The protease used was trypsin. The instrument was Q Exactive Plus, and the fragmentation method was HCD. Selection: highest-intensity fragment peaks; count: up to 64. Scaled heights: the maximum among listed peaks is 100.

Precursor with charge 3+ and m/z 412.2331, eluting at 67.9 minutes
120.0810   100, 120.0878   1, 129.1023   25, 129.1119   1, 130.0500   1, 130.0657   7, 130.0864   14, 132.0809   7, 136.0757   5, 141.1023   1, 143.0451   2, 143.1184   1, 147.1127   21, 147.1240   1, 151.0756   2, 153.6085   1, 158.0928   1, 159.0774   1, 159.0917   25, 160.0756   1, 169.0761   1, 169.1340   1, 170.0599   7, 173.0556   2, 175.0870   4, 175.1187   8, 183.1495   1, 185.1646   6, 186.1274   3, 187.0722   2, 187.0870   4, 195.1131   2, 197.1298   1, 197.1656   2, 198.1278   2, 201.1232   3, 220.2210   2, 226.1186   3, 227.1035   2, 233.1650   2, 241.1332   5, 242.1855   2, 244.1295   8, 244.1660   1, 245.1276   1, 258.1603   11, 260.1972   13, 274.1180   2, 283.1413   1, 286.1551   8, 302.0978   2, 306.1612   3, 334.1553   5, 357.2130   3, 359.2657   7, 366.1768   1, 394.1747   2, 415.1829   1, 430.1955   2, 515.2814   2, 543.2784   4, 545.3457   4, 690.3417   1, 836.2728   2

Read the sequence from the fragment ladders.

Given a precursor m/z of 412.2331 and a charge of 3+, the neutral mass equals 1233.677 Da.

Starting from water plus a proton (19.018), the y series reads from the C-terminus:
y1 147.1127: +128.0949 = K
y2 260.1972: +113.0845 = L/I
y3 359.2657: +99.0685 = V
y4 545.3457: +186.0800 = W
The last y ion falls 689.34 short of MH+, which corresponds to a stretch that the mass alone does not identify

Reading from the N-terminal end, the b series starts at a proton (1.007):
b2 244.1295: +243.1222 = a gap (could be D + K, or R + S, in either order)
b? 430.1955: +186.0660 = a gap (could be W, or A + D, or E + G, in either order)
b? 543.2784: +113.0829 = L/I
b? 690.3417: +147.0633 = F

Result: <gap 243.1222><gap 186.0660>LFWVLK, incomplete where a mass is shown. Read L as L or I.

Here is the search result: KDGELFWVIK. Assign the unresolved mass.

243.1222 = KD (calculated 243.122)
186.0660 = GE (calculated 186.064)
Whole peptide: calculated 1233.676 Da, measured 1233.677.

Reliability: 99%
Explained peaks:
m/z 147.1127: y1
m/z 260.1972: y2
m/z 359.2657: y3
m/z 545.3457: y4
m/z 244.1295: b2
m/z 430.1955: b4
m/z 543.2784: b5
m/z 690.3417: b6
m/z 129.1023: y1-H2O
m/z 130.0864: y1-NH3
m/z 242.1855: y2-H2O
m/z 226.1186: b2-H2O
m/z 227.1035: b2-NH3
m/z 283.1413: b3-H2O
m/z 515.2814: a5
m/z 159.0774: internal GE-CO
m/z 173.0556: internal DG
m/z 187.0722: internal GE
m/z 258.1603: internal WV-CO
m/z 286.1551: internal WV
m/z 302.0978: internal DGE
m/z 306.1612: internal FW-CO
m/z 334.1553: internal FW
m/z 415.1829: internal DGEL
m/z 120.0810: imm F
m/z 159.0917: imm W